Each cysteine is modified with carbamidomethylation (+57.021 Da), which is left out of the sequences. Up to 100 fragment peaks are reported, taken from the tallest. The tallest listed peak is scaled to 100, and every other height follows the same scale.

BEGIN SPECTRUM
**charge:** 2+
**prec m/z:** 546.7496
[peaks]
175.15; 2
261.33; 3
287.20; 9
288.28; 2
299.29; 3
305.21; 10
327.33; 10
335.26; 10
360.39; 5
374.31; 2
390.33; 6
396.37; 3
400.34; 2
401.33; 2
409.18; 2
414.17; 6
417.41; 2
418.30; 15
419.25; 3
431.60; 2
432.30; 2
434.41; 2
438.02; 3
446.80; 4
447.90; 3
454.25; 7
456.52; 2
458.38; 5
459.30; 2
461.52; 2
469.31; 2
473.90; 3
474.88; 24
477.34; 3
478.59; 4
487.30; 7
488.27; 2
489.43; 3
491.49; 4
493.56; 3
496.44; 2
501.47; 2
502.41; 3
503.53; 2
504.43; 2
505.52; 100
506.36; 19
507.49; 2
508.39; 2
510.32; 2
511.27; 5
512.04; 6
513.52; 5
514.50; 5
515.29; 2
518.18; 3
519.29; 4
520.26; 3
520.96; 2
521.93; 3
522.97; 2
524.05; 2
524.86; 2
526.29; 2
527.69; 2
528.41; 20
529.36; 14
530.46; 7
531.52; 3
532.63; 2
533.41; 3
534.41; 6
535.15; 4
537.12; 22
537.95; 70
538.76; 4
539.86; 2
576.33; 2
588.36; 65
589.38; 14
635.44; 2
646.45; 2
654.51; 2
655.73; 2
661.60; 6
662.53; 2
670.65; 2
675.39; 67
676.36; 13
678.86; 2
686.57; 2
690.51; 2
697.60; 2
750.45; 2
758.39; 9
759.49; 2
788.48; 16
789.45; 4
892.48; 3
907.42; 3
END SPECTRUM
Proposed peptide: GSCISPGVCR (confidence 0.99)
Mods: only the fixed ones | Formula: C42H73N15O15S2 | Monoisotopic mass: 1091.4852 Da | Error: -0.5 ppm | Share of listed intensity explained: 47% | Backbone bonds with an ion: 6 of 9 | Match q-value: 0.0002
Marked peaks:
175.15 → y1
335.26 → y2
588.36 → y5
675.39 → y6
788.48 → y7
474.88 → y8++
305.21 → b3
418.30 → b4
758.39 → b8
287.20 → b3-H2O
400.34 → b4-H2O
487.30 → b5-H2O
390.33 → a4
537.95 → prec-H2O++
419.25 → b4 M+1
488.27 → b5-H2O M+1
589.38 → y5 M+1
676.36 → y6 M+1
759.49 → b8 M+1
789.45 → y7 M+1

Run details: Origin (species): Magallana gigas. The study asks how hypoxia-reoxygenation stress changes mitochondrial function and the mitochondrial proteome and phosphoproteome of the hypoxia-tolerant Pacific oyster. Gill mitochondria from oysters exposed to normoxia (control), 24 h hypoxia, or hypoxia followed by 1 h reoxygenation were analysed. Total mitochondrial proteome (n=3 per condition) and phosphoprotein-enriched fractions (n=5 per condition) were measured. Sample details: material: gill mitochondria; extract: phosphoprotein-enriched mitochondrial proteins. Digestion: trypsin. Fragment masses are of low resolution, good to about 0.5 m/z.